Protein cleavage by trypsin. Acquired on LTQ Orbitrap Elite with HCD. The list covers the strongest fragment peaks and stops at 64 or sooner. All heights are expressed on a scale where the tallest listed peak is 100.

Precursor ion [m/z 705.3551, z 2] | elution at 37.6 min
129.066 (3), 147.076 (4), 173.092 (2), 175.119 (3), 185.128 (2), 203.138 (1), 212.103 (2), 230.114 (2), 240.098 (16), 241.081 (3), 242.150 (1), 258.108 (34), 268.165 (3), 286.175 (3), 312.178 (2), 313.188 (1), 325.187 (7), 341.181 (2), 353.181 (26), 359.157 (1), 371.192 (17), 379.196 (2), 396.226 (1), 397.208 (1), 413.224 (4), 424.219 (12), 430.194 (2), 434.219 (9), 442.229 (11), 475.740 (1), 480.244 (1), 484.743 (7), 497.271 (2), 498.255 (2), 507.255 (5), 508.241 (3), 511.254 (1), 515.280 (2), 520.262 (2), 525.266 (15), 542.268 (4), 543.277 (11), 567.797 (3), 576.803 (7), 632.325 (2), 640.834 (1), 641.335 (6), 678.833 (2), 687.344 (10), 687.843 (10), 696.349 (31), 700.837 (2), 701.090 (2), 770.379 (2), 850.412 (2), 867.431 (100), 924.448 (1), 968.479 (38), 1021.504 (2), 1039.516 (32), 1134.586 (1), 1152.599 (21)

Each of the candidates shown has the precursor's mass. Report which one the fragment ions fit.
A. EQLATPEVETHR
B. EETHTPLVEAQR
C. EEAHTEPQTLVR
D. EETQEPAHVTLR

Which one? A, EQLATPEVETHR.

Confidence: 99%
Peak annotations: 173.092 is internal-AT; 175.119 is y1; 185.128 is internal-LA; 230.114 is a2; 240.098 is b2-H2O; 241.081 is b2-NH3; 242.150 is internal-QL; 258.108 is b2; 268.165 is internal-LAT-H2O; 286.175 is internal-LAT; 312.178 is y2; 313.188 is internal-QLA; 353.181 is b3-H2O; 371.192 is b3; 413.224 is y3; 424.219 is b4-H2O; 434.219 is y7²⁺; 442.229 is b4; 475.740 is y8-H2O²⁺; 484.743 is y8²⁺; 511.254 is y9-H2O²⁺; 515.280 is a5; 520.262 is y9²⁺; 525.266 is b5-H2O; 542.268 is y4; 543.277 is b5; 567.797 is y10-H2O²⁺; 576.803 is y10²⁺; 632.325 is y11-NH3²⁺; 640.834 is y11²⁺; 641.335 is y5; 696.349 is parent-H2O²⁺; 770.379 is y6; 850.412 is y7-NH3; 867.431 is y7; 968.479 is y8; 1021.504 is y9-H2O; 1039.516 is y9; 1134.586 is y10-H2O; 1152.599 is y10